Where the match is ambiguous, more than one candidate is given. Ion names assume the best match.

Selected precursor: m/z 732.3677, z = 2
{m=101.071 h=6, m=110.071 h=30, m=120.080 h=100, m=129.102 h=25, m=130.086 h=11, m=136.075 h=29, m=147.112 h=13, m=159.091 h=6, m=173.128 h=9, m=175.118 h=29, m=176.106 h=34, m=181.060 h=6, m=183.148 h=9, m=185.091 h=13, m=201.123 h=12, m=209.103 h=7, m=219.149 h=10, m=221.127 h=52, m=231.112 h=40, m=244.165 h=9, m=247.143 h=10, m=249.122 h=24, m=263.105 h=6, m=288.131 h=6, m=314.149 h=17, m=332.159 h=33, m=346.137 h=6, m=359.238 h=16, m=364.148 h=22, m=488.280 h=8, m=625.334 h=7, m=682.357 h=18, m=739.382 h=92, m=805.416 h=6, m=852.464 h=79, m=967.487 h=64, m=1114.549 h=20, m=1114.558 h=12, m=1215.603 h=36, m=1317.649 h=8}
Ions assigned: 175.118 (y(1) +R), 359.238 (y(3) +LA), 488.280 (y(4) +E), 625.334 (y(5) +H), 682.357 (y(6) +G), 739.382 (y(7) +G), 852.464 (y(8) +L), 967.487 (y(9) +D), 1114.558 (y(10) +F), 1215.603 (y(11) +T), 249.122 (b(2) +FT), 231.112 (b(2)-H2O), 332.159 (b(3)-H2O), 221.127 (a(2)), 346.137 (internal TFD-H2O), 364.148 (internal TFD), 110.071 (immonium H), 120.080 (immonium F)
What it could be:
1. FTTFDLGGHELAR	0.99
Elemental formula: C66H98N18O20
Calculated mass: 1462.7205 Da
Intensity explained: 71%
Bond coverage: 10 of 12
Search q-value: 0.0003
From protein: Small COPII coat GTPase SAR1 (DASC09_042780, A0AAV5QQ84)
Neutral mass: 1462.721 Da
Residues whose order the peaks leave open: F1-T2, L11-A12

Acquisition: Protein cleavage by trypsin. What were the spectra measured on? Q Exactive. Fragments with a clear isotope pattern were recalculated as singly charged ions.